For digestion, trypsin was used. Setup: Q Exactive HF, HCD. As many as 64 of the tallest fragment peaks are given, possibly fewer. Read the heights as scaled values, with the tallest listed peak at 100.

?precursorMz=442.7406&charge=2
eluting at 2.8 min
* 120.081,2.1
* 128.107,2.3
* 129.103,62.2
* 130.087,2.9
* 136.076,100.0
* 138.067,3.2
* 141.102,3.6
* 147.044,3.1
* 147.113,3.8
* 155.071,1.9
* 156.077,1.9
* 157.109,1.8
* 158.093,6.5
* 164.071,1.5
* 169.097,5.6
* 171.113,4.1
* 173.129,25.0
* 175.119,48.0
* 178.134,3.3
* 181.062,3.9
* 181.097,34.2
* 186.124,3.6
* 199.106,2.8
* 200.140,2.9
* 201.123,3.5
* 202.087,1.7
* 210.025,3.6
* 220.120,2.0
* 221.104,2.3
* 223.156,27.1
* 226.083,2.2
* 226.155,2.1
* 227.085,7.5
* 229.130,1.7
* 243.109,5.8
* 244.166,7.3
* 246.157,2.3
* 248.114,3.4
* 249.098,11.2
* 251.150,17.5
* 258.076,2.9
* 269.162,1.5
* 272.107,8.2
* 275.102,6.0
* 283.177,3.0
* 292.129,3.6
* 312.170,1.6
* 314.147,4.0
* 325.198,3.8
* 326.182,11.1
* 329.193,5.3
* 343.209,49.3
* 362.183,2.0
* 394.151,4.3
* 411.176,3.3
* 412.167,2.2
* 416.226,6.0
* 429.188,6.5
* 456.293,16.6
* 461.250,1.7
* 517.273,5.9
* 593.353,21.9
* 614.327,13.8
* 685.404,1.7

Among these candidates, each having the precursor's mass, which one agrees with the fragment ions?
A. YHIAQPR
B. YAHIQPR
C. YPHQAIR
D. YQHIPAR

Answer D: YQHIPAR. Number of matched b and y ions: 1 for A, 1 for B, 1 for C and 7 for D.

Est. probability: 98%
Peak labels: 136.08: imm(Y), 141.10: internal PA-CO, 157.11: y1-H2O, 158.09: y1-NH3, 169.10: internal PA, 175.12: y1, 223.16: internal HI-CO, 229.13: y2-NH3, 246.16: y2, 251.15: internal HI, 275.10: b2-NH3, 292.13: b2, 325.20: y3-H2O, 326.18: y3-NH3, 343.21: y3, 411.18: b3-H2O, 429.19: b3, 456.29: y4, 593.35: y5